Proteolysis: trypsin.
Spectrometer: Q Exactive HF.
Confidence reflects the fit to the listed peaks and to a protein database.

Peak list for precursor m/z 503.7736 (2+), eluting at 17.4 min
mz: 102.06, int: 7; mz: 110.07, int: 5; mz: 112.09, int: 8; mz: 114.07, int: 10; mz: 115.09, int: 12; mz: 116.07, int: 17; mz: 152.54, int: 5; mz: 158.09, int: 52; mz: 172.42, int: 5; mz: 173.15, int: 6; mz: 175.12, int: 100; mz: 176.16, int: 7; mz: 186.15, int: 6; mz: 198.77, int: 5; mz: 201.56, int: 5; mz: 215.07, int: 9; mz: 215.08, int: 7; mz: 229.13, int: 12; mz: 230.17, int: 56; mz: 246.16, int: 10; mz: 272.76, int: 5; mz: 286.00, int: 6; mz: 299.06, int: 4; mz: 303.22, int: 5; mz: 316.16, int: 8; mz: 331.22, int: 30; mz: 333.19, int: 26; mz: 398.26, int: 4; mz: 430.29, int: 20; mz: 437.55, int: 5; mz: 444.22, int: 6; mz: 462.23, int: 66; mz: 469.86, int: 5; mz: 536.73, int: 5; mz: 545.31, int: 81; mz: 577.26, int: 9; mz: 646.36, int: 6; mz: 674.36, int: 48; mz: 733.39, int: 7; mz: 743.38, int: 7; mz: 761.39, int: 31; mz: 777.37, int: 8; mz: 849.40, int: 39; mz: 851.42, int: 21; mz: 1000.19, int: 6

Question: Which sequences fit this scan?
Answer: [+229.1629]-TVDESAR
Match probability: 99%

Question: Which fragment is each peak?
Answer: 102.06 Imm-E, 112.09 Imm-R-NH3, 158.09 y(1)-NH3, 175.12 y(1), 229.13 y(2)-NH3, 230.17 cleaved tag, 246.16 y(2), 303.22 a(1), 316.16 y(3)-NH3, 331.22 b(1), 333.19 y(3), 430.29 b(2), 444.22 y(4)-H2O, 462.23 y(4), 545.31 b(3), 577.26 y(5), 646.36 a(4), 674.36 b(4), 733.39 a(5), 743.38 b(5)-H2O, 761.39 b(5)

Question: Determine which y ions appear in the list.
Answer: y1, y2, y3, y4 and y5.

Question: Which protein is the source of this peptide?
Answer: Protein PALS2 (Pals2, Q9JLB0), residues 502 to 508.

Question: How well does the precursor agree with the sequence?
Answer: The error is +3.2 ppm relative to the theoretical m/z of 503.7720.

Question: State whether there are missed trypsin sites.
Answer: It has none.